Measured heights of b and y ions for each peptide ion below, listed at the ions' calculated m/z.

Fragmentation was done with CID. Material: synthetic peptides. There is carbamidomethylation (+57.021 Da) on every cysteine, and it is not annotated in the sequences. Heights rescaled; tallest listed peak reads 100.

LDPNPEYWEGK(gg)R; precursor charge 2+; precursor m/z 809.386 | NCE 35
<peaks>
mass_to_charge 440.214; relInt 1; assignment b4
mass_to_charge 474.278; relInt 3; assignment y3
mass_to_charge 589.783; relInt 9; assignment y8²⁺
mass_to_charge 603.321; relInt 2; assignment y4
mass_to_charge 646.805; relInt 1; assignment y9²⁺
mass_to_charge 666.309; relInt 1; assignment b6
mass_to_charge 695.331; relInt 100; assignment y10²⁺
mass_to_charge 752.844; relInt 4; assignment y11²⁺
mass_to_charge 789.400; relInt 5; assignment y5
mass_to_charge 829.373; relInt 2; assignment b7
mass_to_charge 952.464; relInt 3; assignment y6
mass_to_charge 1015.452; relInt 1; assignment b8
mass_to_charge 1144.495; relInt 1; assignment b9
mass_to_charge 1178.559; relInt 17; assignment y8
mass_to_charge 1443.654; relInt 1; assignment b11
</peaks>

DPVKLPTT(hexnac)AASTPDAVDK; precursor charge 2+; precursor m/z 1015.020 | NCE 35
<peaks>
mass_to_charge 312.155; relInt 5; assignment b3
mass_to_charge 432.245; relInt 8; assignment y4
mass_to_charge 440.250; relInt 10; assignment b4
mass_to_charge 553.334; relInt 32; assignment b5
mass_to_charge 644.325; relInt 17; assignment y6
mass_to_charge 693.362; relInt 1; assignment b12²⁺
mass_to_charge 745.373; relInt 5; assignment y7
mass_to_charge 751.435; relInt 1; assignment b7
mass_to_charge 832.405; relInt 8; assignment y8
mass_to_charge 834.920; relInt 1; assignment b15²⁺
mass_to_charge 859.446; relInt 10; assignment y15²⁺
mass_to_charge 884.454; relInt 1; assignment b16²⁺
mass_to_charge 903.442; relInt 6; assignment y9
mass_to_charge 908.981; relInt 6; assignment y16²⁺
mass_to_charge 941.968; relInt 1; assignment b17²⁺
mass_to_charge 957.507; relInt 100; assignment y17²⁺
mass_to_charge 974.479; relInt 6; assignment y10
mass_to_charge 1284.668; relInt 1; assignment b11
mass_to_charge 1379.654; relInt 1; assignment y12
mass_to_charge 1385.716; relInt 3; assignment b12
mass_to_charge 1476.706; relInt 48; assignment y13
mass_to_charge 1589.791; relInt 15; assignment y14
mass_to_charge 1597.796; relInt 4; assignment b14
mass_to_charge 1717.885; relInt 1; assignment y15
mass_to_charge 1767.901; relInt 2; assignment b16
mass_to_charge 1882.928; relInt 2; assignment b17
</peaks>

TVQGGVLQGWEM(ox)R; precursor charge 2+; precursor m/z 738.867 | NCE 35
<peaks>
mass_to_charge 322.154; relInt 6; assignment y2
mass_to_charge 329.182; relInt 7; assignment b3
mass_to_charge 386.203; relInt 3; assignment b4
mass_to_charge 443.225; relInt 4; assignment b5
mass_to_charge 451.197; relInt 32; assignment y3
mass_to_charge 468.224; relInt 3; assignment y7²⁺
mass_to_charge 542.293; relInt 18; assignment b6
mass_to_charge 574.779; relInt 3; assignment y10²⁺
mass_to_charge 637.276; relInt 37; assignment y4
mass_to_charge 638.809; relInt 88; assignment y11²⁺
mass_to_charge 655.377; relInt 16; assignment b7
mass_to_charge 688.343; relInt 6; assignment y12²⁺
mass_to_charge 694.298; relInt 100; assignment y5
mass_to_charge 783.436; relInt 32; assignment b8
mass_to_charge 822.356; relInt 50; assignment y6
mass_to_charge 840.457; relInt 10; assignment b9
mass_to_charge 935.440; relInt 63; assignment y7
mass_to_charge 1026.537; relInt 19; assignment b10
mass_to_charge 1034.509; relInt 7; assignment y8
mass_to_charge 1091.530; relInt 11; assignment y9
mass_to_charge 1148.552; relInt 38; assignment y10
mass_to_charge 1155.579; relInt 8; assignment b11
mass_to_charge 1276.610; relInt 6; assignment y11
mass_to_charge 1302.615; relInt 6; assignment b12
</peaks>

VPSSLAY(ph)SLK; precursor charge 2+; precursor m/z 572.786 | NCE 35
<peaks>
mass_to_charge 197.128; relInt 3; assignment b2
mass_to_charge 284.160; relInt 2; assignment b3
mass_to_charge 347.229; relInt 2; assignment y3
mass_to_charge 371.193; relInt 1; assignment b4
mass_to_charge 387.694; relInt 2; assignment y6²⁺
mass_to_charge 474.726; relInt 3; assignment y8²⁺
mass_to_charge 484.277; relInt 3; assignment b5
mass_to_charge 523.252; relInt 100; assignment y9²⁺
mass_to_charge 555.314; relInt 4; assignment b6
mass_to_charge 590.259; relInt 7; assignment y4
mass_to_charge 661.296; relInt 20; assignment y5
mass_to_charge 774.380; relInt 8; assignment y6
mass_to_charge 798.343; relInt 1; assignment b7
mass_to_charge 861.412; relInt 9; assignment y7
mass_to_charge 948.444; relInt 23; assignment y8
mass_to_charge 998.459; relInt 2; assignment b9
mass_to_charge 1045.497; relInt 4; assignment y9
</peaks>

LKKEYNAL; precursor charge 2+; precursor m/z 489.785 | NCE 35
<peaks>
mass_to_charge 203.139; relInt 13; assignment y2
mass_to_charge 242.186; relInt 23; assignment b2
mass_to_charge 317.182; relInt 4; assignment y3
mass_to_charge 331.697; relInt 1; assignment b5²⁺
mass_to_charge 370.281; relInt 5; assignment b3
mass_to_charge 388.719; relInt 9; assignment b6²⁺
mass_to_charge 424.237; relInt 84; assignment b7²⁺
mass_to_charge 433.243; relInt 67; assignment y7²⁺
mass_to_charge 480.245; relInt 43; assignment y4
mass_to_charge 499.324; relInt 10; assignment b4
mass_to_charge 609.288; relInt 3; assignment y5
mass_to_charge 662.387; relInt 16; assignment b5
mass_to_charge 737.383; relInt 100; assignment y6
mass_to_charge 776.430; relInt 21; assignment b6
mass_to_charge 847.467; relInt 18; assignment b7
mass_to_charge 865.478; relInt 12; assignment y7
</peaks>

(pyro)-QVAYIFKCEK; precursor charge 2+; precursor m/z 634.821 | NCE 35
<peaks>
mass_to_charge 276.155; relInt 3; assignment y2
mass_to_charge 282.145; relInt 4; assignment b3
mass_to_charge 412.720; relInt 6; assignment y6²⁺
mass_to_charge 417.231; relInt 23; assignment b7²⁺
mass_to_charge 436.186; relInt 22; assignment y3
mass_to_charge 445.208; relInt 37; assignment b4
mass_to_charge 494.252; relInt 23; assignment y7²⁺
mass_to_charge 529.771; relInt 26; assignment y8²⁺
mass_to_charge 558.292; relInt 14; assignment b5
mass_to_charge 564.281; relInt 24; assignment y4
mass_to_charge 705.361; relInt 3; assignment b6
mass_to_charge 711.349; relInt 100; assignment y5
mass_to_charge 824.433; relInt 60; assignment y6
mass_to_charge 987.497; relInt 6; assignment y7
mass_to_charge 993.486; relInt 2; assignment b8
mass_to_charge 1058.534; relInt 2; assignment y8
mass_to_charge 1122.529; relInt 7; assignment b9
</peaks>

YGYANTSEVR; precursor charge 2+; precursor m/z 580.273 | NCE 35
<peaks>
mass_to_charge 175.119; relInt 4; assignment y1
mass_to_charge 221.092; relInt 11; assignment b2
mass_to_charge 274.187; relInt 24; assignment y2
mass_to_charge 384.155; relInt 38; assignment b3
mass_to_charge 403.230; relInt 11; assignment y3
mass_to_charge 455.193; relInt 22; assignment b4
mass_to_charge 470.230; relInt 29; assignment y8²⁺
mass_to_charge 490.262; relInt 49; assignment y4
mass_to_charge 498.741; relInt 2; assignment y9²⁺
mass_to_charge 569.235; relInt 12; assignment b5
mass_to_charge 591.310; relInt 42; assignment y5
mass_to_charge 670.283; relInt 5; assignment b6
mass_to_charge 705.353; relInt 100; assignment y6
mass_to_charge 757.315; relInt 1; assignment b7
mass_to_charge 776.390; relInt 98; assignment y7
mass_to_charge 886.358; relInt 8; assignment b8
mass_to_charge 939.453; relInt 26; assignment y8
mass_to_charge 985.426; relInt 7; assignment b9
mass_to_charge 996.474; relInt 18; assignment y9
</peaks>

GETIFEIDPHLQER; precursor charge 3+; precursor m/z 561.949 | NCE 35
<peaks>
mass_to_charge 187.071; relInt 2; assignment b2
mass_to_charge 288.119; relInt 4; assignment b3
mass_to_charge 341.685; relInt 2; assignment y5²⁺
mass_to_charge 390.212; relInt 100; assignment y6²⁺
mass_to_charge 401.203; relInt 5; assignment b4
mass_to_charge 447.725; relInt 10; assignment y7²⁺
mass_to_charge 504.267; relInt 9; assignment y8²⁺
mass_to_charge 545.304; relInt 3; assignment y4
mass_to_charge 548.271; relInt 3; assignment b5
mass_to_charge 568.788; relInt 3; assignment y9²⁺
mass_to_charge 642.323; relInt 48; assignment y10²⁺
mass_to_charge 677.314; relInt 2; assignment b6
mass_to_charge 698.865; relInt 9; assignment y11²⁺
mass_to_charge 749.388; relInt 30; assignment y12²⁺
mass_to_charge 779.416; relInt 2; assignment y6
mass_to_charge 790.398; relInt 4; assignment b7
mass_to_charge 905.425; relInt 7; assignment b8
</peaks>

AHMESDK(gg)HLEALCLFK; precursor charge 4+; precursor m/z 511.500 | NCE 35
<peaks>
mass_to_charge 209.103; relInt 9; assignment b2
mass_to_charge 284.152; relInt 6; assignment y4²⁺
mass_to_charge 294.181; relInt 6; assignment y2
mass_to_charge 340.144; relInt 4; assignment b3
mass_to_charge 340.694; relInt 4; assignment y5²⁺
mass_to_charge 350.819; relInt 1; assignment b8³⁺
mass_to_charge 376.212; relInt 3; assignment y6²⁺
mass_to_charge 388.514; relInt 2; assignment b9³⁺
mass_to_charge 407.265; relInt 19; assignment y3
mass_to_charge 431.528; relInt 3; assignment b10³⁺
mass_to_charge 440.733; relInt 3; assignment y7²⁺
mass_to_charge 455.207; relInt 6; assignment b11³⁺
mass_to_charge 457.195; relInt 2; assignment b7²⁺
mass_to_charge 458.252; relInt 19; assignment y10³⁺
mass_to_charge 469.186; relInt 9; assignment b4
mass_to_charge 492.902; relInt 47; assignment b12³⁺
mass_to_charge 496.594; relInt 5; assignment y11³⁺
mass_to_charge 497.276; relInt 100; assignment y8²⁺
mass_to_charge 525.605; relInt 1; assignment y12³⁺
mass_to_charge 525.725; relInt 19; assignment b8²⁺
mass_to_charge 546.245; relInt 5; assignment b13³⁺
mass_to_charge 556.218; relInt 2; assignment b5
mass_to_charge 565.805; relInt 3; assignment y9²⁺
mass_to_charge 567.296; relInt 40; assignment y4
mass_to_charge 568.619; relInt 14; assignment y13³⁺
mass_to_charge 582.267; relInt 3; assignment b9²⁺
mass_to_charge 583.940; relInt 1; assignment b14³⁺
mass_to_charge 612.299; relInt 29; assignment y14³⁺
mass_to_charge 632.963; relInt 3; assignment b15³⁺
mass_to_charge 646.788; relInt 12; assignment b10²⁺
mass_to_charge 657.985; relInt 6; assignment y15³⁺
mass_to_charge 671.245; relInt 10; assignment b6
mass_to_charge 680.380; relInt 9; assignment y5
mass_to_charge 682.307; relInt 19; assignment b11²⁺
mass_to_charge 686.874; relInt 20; assignment y10²⁺
mass_to_charge 738.849; relInt 10; assignment b12²⁺
mass_to_charge 744.387; relInt 3; assignment y11²⁺
mass_to_charge 751.417; relInt 10; assignment y6
mass_to_charge 787.903; relInt 6; assignment y12²⁺
mass_to_charge 818.864; relInt 3; assignment b13²⁺
mass_to_charge 852.425; relInt 2; assignment y13²⁺
mass_to_charge 875.406; relInt 2; assignment b14²⁺
mass_to_charge 880.460; relInt 3; assignment y7
</peaks>

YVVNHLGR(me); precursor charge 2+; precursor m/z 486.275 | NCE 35
<peaks>
mass_to_charge 189.135; relInt 6; assignment y1
mass_to_charge 246.156; relInt 13; assignment y2
mass_to_charge 248.653; relInt 8; assignment y4²⁺
mass_to_charge 263.139; relInt 45; assignment b2
mass_to_charge 305.675; relInt 10; assignment y5²⁺
mass_to_charge 355.209; relInt 97; assignment y6²⁺
mass_to_charge 359.240; relInt 24; assignment y3
mass_to_charge 362.207; relInt 7; assignment b3
mass_to_charge 392.211; relInt 3; assignment b7²⁺
mass_to_charge 404.743; relInt 28; assignment y7²⁺
mass_to_charge 476.250; relInt 3; assignment b4
mass_to_charge 496.299; relInt 29; assignment y4
mass_to_charge 610.342; relInt 57; assignment y5
mass_to_charge 613.309; relInt 9; assignment b5
mass_to_charge 709.410; relInt 100; assignment y6
mass_to_charge 726.393; relInt 10; assignment b6
mass_to_charge 783.415; relInt 8; assignment b7
mass_to_charge 808.479; relInt 2; assignment y7
</peaks>